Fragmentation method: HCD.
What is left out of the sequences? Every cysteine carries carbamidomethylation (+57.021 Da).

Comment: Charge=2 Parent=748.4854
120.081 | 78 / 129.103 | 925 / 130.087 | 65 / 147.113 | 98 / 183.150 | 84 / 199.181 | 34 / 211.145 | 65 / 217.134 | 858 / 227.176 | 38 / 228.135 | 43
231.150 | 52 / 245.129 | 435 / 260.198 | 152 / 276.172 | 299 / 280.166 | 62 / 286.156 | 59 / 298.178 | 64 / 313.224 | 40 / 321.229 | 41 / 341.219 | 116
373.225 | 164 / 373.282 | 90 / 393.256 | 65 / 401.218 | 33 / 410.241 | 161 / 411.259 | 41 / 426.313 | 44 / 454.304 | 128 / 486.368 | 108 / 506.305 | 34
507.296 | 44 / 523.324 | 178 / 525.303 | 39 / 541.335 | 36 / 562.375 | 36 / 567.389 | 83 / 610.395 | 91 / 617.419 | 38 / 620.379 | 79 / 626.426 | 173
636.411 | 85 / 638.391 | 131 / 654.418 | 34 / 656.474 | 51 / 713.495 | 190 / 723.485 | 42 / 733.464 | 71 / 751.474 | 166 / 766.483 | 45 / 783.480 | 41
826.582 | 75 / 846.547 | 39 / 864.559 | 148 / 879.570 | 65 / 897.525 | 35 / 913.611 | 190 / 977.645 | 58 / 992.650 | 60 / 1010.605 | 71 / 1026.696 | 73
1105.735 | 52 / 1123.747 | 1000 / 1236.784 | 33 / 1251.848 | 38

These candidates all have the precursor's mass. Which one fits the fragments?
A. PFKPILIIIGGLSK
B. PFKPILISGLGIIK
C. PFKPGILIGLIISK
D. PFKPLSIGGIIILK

Option D, PFKPLSIGGIIILK. Match counts for b and y ions: 9 for A, 12 for B, 8 for C and 19 for D.

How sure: 0.99
Fragment assignments:
- 120.08: immonium F
- 129.10: y1-H2O
- 130.09: y1-NH3
- 147.11: y1
- 183.15: internal-PL-CO
- 199.18: internal-II-CO
- 211.15: internal-PL
- 217.13: a2
- 227.18: internal-II
- 228.14: internal-IGG
- 245.13: b2
- 260.20: y2
- 276.17: internal-FK
- 280.17: internal-PLS-H2O
- 298.18: internal-PLS
- 341.22: internal-IGGI
- 373.23: b3
- 373.28: y3
- 411.26: internal-PLSI
- 486.37: y4
- 525.30: internal-PLSIGG
- 562.38: y11++
- 617.42: y12-H2O++
- 626.43: y12++
- 656.47: y6
- 713.50: y7
- 783.48: b7
- 826.58: y8
- 897.53: b9
- 913.61: y9
- 1010.61: b10
- 1026.70: y10
- 1105.74: y11-H2O
- 1123.75: y11
- 1236.78: b12
- 1251.85: y12